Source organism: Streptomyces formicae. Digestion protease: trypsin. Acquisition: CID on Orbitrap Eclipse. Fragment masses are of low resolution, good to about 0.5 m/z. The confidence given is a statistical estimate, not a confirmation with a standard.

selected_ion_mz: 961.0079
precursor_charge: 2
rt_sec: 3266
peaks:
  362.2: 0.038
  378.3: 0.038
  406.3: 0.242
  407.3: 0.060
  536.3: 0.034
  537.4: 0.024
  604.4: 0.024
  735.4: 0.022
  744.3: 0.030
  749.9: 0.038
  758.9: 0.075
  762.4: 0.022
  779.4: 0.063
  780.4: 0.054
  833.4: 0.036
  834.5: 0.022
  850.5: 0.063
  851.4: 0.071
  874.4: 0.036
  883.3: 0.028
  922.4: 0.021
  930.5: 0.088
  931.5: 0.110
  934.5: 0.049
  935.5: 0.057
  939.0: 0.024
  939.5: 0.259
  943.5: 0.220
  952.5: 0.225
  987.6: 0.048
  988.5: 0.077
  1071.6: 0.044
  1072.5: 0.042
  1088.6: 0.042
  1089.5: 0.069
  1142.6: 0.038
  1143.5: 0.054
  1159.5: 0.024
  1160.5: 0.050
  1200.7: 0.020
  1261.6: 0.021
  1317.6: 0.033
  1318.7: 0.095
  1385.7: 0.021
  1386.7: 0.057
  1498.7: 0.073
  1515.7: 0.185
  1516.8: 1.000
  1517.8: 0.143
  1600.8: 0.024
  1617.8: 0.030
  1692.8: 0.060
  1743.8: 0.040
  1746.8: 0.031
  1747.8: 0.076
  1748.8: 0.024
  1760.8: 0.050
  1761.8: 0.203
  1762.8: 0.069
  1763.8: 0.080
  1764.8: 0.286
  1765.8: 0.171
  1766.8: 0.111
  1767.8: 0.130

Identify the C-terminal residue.
The residue is arginine (R).

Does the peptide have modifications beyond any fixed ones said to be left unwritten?
Affirmative: a TMTpro tag on the N-terminus.

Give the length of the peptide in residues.
Peptide length = 16 residues.

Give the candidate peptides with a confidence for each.
[+304.2071]-TPTGTATHAGGETLFR (confident)

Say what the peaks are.
| m/z | ion |
|---|---|
| 378.3 | a1 |
| 406.3 | b1 |
| 407.3 | b1 isotope |
| 536.3 | y4 |
| 604.4 | b3 |
| 744.3 | b5-H2O |
| 779.4 | y7 |
| 850.5 | y8 |
| 934.5 | b7 |
| 987.6 | y9 |
| 1088.6 | y10 |
| 1159.5 | y11 |
| 1317.6 | y13 |
| 1385.7 | b12 |
| 1498.7 | y15-NH3 |
| 1515.7 | y15 |
| 1746.8 | b15 |